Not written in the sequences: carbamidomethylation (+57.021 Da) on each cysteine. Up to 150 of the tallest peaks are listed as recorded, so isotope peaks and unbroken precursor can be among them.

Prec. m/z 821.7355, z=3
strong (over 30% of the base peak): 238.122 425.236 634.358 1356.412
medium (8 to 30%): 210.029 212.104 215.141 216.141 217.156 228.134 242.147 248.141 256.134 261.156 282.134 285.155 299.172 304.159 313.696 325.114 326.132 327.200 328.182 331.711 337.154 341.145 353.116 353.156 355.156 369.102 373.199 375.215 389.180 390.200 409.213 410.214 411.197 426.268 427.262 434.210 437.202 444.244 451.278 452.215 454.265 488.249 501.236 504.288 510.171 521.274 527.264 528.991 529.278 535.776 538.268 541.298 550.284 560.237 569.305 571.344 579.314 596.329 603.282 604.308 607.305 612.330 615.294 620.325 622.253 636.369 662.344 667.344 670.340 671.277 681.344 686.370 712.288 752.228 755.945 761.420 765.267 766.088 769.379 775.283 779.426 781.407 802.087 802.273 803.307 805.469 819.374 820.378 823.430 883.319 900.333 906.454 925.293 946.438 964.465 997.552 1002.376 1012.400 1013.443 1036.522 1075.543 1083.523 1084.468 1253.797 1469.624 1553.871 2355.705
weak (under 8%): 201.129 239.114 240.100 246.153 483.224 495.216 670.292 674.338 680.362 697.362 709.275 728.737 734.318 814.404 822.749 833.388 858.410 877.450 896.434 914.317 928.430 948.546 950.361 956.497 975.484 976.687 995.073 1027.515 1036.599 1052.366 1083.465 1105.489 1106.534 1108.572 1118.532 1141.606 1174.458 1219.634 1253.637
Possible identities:
1. WYCYEPLAQQEPVIDPGTVVV - 0.90
Formula: C114H167N25O34S
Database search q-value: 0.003
Taxon: Saccharomyces cerevisiae
Precursor neutral mass: 2462.185 Da
Stretches of unproven order: W1-C3, Y4-E5, P6-A8, Q9-I14, P16-V19
Fragment assignments: 217.156 y2 | 510.171 b3 | 571.344 y6 | 686.370 y7 | 802.273 b5 | 1083.465 b8

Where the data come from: The biological material was derived from Saccharomyces cerevisiae. Sample details: material: mitochondria. The proteins were cleaved with trypsin. Instrument | impact II. Processing: isotope clusters collapsed and converted to charge 1; other peaks left as measured.